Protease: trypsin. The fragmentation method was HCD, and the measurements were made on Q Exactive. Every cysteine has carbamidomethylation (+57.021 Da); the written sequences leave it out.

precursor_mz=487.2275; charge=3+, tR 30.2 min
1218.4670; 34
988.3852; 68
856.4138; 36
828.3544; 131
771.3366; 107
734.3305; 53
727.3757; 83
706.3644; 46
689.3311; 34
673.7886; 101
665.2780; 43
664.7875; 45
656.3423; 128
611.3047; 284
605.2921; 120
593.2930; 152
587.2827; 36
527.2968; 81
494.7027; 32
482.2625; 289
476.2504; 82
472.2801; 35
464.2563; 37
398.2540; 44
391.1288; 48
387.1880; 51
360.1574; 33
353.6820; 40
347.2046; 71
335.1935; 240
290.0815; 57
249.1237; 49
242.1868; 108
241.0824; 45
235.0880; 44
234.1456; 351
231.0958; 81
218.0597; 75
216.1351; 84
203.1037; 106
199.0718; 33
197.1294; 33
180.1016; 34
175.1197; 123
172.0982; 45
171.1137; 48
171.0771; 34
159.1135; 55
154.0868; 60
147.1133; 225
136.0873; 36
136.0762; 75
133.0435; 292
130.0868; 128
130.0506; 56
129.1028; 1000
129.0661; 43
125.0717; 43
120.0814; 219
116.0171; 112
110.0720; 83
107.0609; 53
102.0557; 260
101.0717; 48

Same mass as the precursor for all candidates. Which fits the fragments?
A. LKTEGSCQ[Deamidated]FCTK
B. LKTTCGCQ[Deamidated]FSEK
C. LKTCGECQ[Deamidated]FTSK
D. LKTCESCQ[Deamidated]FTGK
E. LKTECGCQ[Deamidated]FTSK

Option: E; peptide: LKTECGCQ[Deamidated]FTSK.

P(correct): 99%
Peak assignments: 102.0557 is immonium E; 120.0814 is immonium F; 129.1028 is y(1)-H2O; 130.0868 is y(1)-NH3; 133.0435 is immonium C(cam); 147.1133 is y(1); 216.1351 is y(2)-H2O; 218.0597 is internal CG; 234.1456 is y(2); 242.1868 is b(2); 249.1237 is internal FT; 290.0815 is internal EC; 335.1935 is y(3); 391.1288 is internal TEC; 464.2563 is y(4)-H2O; 472.2801 is b(4); 482.2625 is y(4); 494.7027 is y(8)++; 593.2930 is y(5)-H2O; 611.3047 is y(5); 664.7875 is y(11)-H2O++; 665.2780 is y(11)-NH3++; 673.7886 is y(11)++; 689.3311 is b(6); 771.3366 is y(6); 828.3544 is y(7); 988.3852 is y(8)